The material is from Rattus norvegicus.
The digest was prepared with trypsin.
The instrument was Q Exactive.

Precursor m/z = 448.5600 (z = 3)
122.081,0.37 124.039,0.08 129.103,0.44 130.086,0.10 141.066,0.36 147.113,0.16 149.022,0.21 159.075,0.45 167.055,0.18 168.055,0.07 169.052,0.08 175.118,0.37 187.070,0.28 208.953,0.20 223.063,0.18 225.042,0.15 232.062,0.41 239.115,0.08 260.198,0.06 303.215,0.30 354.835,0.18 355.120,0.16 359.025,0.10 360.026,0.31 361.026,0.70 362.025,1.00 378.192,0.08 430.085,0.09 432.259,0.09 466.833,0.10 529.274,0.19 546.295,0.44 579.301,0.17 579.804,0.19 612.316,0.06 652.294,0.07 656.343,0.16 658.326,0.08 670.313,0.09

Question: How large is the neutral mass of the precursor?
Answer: The value is 1342.658 Da, the product of (m/z − 1.00728) and 3.

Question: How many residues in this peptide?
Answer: 11 residues.

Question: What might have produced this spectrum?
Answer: GEERPTQNEKR (99%)

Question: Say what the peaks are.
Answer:
| m/z | ion |
|---|---|
| 175.118 | y1 |
| 303.215 | y2 |
| 432.259 | y3 |
| 546.295 | y4 |
| 579.301 | y9^2+ |
| 187.070 | b2 |
| 670.313 | b6 |
| 529.274 | y4-NH3 |
| 656.343 | y5-H2O |
| 652.294 | b6-H2O |
| 159.075 | a2 |
| 579.804 | y9^2+ iso1 |

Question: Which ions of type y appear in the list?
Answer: y1, y2, y3, y4 and y9.